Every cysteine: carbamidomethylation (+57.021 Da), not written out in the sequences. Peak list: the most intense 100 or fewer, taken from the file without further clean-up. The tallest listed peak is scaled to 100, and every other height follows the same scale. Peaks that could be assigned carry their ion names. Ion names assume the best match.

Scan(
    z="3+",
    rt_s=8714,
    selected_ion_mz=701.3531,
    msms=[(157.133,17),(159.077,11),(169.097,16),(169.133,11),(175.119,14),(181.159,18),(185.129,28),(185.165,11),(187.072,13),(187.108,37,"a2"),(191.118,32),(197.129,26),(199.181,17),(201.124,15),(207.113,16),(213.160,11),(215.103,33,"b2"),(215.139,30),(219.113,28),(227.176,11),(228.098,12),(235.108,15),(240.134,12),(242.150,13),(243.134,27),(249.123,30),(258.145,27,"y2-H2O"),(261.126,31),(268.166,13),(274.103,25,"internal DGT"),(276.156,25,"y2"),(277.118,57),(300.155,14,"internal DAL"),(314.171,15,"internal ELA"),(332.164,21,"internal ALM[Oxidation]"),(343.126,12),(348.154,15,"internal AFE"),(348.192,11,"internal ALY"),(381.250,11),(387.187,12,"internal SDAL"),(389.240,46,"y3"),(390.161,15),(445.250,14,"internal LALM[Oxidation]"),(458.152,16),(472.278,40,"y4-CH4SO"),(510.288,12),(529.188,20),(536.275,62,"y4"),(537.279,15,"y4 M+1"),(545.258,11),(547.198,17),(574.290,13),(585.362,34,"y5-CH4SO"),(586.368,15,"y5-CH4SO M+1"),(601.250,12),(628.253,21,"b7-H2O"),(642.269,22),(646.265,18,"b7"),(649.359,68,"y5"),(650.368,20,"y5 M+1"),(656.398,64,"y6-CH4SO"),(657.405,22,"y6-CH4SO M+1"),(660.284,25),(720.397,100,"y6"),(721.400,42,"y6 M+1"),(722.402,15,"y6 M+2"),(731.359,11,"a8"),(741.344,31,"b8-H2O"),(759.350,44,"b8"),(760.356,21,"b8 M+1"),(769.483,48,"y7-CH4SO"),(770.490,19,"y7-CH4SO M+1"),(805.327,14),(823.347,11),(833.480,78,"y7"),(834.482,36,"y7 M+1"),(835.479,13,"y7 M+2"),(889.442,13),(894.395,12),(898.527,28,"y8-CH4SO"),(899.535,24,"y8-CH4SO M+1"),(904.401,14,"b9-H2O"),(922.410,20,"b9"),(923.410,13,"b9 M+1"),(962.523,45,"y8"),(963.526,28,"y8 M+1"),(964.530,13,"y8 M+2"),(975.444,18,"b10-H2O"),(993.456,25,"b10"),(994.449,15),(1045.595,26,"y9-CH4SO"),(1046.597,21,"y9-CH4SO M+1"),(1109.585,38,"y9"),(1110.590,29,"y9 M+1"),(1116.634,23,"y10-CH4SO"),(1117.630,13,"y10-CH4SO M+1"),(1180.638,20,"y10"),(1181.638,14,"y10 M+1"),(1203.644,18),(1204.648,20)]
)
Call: VDGTSDALYAFELALM[Oxidation]LEK
P(correct): 99%
Modified residues: oxidation on M16
Monoisotopic mass: 2101.0289 Da
Precursor error: +4.1 ppm
Explained intensity: 65%
Bond coverage: 12 of 18
Residues whose order the peaks leave open: V1-D2, G3-A7, E18-K19

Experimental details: Enzymatic digestion was performed using trypsin. The mass spectrometer used for acquisition was Q Exactive.